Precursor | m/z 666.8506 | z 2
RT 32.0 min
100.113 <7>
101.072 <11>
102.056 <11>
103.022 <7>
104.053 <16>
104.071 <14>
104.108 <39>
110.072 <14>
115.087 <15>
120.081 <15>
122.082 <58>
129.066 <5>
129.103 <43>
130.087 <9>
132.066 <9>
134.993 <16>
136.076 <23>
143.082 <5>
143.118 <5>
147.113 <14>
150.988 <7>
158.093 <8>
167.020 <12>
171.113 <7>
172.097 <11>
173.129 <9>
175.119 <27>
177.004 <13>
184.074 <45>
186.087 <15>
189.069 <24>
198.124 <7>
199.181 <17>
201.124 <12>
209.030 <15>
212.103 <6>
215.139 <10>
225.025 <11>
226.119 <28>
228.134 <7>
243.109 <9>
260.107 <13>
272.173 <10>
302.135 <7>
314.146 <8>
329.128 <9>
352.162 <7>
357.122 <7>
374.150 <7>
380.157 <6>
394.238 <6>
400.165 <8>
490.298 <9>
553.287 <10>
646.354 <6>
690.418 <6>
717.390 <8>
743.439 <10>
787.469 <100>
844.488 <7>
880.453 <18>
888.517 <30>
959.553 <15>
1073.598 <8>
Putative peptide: MGANATPTVTLTR, firm
PTMs: none
Mass error: -0.1 ppm
Share of listed intensity explained: 31%
Cleavages seen: 8 of 12
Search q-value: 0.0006
Measured neutral mass: 1331.687 Da
Assignments:
m/z 104.05: imm. M
m/z 158.09: y1-NH3
m/z 175.12: y1
m/z 189.07: b2
m/z 243.11: internal GAN
m/z 260.11: b3
m/z 314.15: internal GANA
m/z 357.12: b4-NH3
m/z 374.15: b4
m/z 394.24: y7^2
m/z 490.30: y4
m/z 690.42: y6
m/z 787.47: y7
m/z 888.52: y8
m/z 959.55: y9
m/z 1073.60: y10

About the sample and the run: Derived from Macrostomum lignano. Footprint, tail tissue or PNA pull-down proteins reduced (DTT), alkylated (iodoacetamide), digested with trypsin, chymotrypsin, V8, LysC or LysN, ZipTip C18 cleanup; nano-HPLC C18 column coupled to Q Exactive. Sample conditions: strain: DV1. Enzymatic digestion was performed using trypsin. Instrument used: Q Exactive. Fragmentation used: HCD.